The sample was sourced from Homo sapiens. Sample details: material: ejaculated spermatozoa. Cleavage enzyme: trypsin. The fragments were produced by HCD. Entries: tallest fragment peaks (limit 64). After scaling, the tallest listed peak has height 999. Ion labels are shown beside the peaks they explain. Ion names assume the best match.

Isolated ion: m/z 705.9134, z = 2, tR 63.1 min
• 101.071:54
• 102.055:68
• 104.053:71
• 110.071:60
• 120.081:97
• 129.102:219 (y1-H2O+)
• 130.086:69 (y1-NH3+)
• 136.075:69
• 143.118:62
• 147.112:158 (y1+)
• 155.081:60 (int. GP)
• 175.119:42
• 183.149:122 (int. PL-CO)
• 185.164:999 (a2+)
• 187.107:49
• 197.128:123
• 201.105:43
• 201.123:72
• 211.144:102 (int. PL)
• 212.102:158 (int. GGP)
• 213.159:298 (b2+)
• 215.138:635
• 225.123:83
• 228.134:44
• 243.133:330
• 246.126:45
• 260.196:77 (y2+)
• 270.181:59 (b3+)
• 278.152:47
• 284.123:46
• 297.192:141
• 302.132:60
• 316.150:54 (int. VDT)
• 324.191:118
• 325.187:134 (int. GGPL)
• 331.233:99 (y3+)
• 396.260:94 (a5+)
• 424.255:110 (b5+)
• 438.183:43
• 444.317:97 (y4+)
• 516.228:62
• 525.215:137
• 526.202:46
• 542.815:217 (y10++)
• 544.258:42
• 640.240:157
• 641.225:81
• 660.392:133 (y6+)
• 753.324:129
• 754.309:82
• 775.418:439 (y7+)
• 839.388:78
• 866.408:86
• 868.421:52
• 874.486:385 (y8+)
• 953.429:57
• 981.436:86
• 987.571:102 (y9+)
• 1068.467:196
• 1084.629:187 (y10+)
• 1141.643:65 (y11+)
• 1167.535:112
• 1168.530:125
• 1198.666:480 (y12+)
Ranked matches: {"LVGGPLVDTDIALK": "99%"}
Modified residues: none
Elemental formula: C64H111N15O20
Explained intensity: 56%
Bond coverage: 11 of 13
Protein: Cilia- and flagella-associated protein 69 (CFAP69, A5D8W1)
Position in protein: 901-914
Neutral mass: 1409.812 Da